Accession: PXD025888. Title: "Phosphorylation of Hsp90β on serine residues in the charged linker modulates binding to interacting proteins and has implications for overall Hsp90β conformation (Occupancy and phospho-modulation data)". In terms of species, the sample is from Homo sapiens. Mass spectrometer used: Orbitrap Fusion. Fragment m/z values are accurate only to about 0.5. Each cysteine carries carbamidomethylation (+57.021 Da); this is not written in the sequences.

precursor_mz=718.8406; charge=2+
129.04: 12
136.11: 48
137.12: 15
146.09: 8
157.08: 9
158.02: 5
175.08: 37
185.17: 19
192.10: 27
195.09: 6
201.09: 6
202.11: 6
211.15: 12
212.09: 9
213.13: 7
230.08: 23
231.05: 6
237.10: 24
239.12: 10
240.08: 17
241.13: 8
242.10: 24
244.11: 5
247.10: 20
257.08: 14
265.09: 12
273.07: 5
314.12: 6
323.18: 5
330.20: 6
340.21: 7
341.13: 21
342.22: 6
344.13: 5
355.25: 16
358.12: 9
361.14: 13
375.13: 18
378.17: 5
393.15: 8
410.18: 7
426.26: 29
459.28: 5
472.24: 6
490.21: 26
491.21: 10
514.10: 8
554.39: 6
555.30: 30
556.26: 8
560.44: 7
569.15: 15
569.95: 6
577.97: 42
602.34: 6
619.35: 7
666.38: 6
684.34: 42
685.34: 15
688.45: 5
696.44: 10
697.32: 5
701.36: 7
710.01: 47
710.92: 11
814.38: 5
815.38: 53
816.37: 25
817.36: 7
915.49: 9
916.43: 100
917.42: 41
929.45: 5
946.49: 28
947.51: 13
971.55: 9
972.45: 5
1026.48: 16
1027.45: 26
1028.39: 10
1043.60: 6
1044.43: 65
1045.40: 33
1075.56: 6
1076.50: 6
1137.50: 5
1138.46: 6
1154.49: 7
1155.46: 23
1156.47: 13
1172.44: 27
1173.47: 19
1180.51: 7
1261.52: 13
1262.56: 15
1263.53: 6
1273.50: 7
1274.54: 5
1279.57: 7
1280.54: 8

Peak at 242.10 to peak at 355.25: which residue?
The distance between the peaks is 113.15, which fits the residue mass of leucine or isoleucine (L/I), 113.08.

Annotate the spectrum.
185.17 [y1]; 242.10 [y2]; 355.25 [y3]; 426.26 [y4]; 555.30 [y5]; 684.34 [y6]; 815.38 [y7]; 916.43 [y8]; 1044.43 [y9]; 1172.44 [y10]; 1273.50 [y11]; 265.09 [b2]; 393.15 [b3]; 666.38 [y6-H2O]; 1026.48 [y9-H2O]; 1027.45 [y9-NH3]; 1154.49 [y10-H2O]; 577.97 [y10-H2O++]; 247.10 [b2-H2O]; 375.13 [b3-H2O]; 237.10 [a2]; 710.01 [parent-H2O++]; 556.26 [y5 iso1]; 685.34 [y6 iso1]; 816.37 [y7 iso1]; 917.42 [y8 iso1]; 1028.39 [y9-NH3 iso1]; 1045.40 [y9 iso1]; 1173.47 [y10 iso1]; 1274.54 [y11 iso1]

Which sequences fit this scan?
YTQQTMEEALGR(+10)
Estimated confidence: confident, 99%

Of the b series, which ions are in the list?
b2 and b3.

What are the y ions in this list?
y1, y2, y3, y4, y5, y6, y7, y8, y9, y10 and y11.

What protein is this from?
von Willebrand factor A domain-containing protein 5A (VWA5A, O00534), residues 345 to 356.

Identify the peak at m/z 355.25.
What appears at m/z 355.25 is y3, namely the last 3 residues (LGR), charge 1+.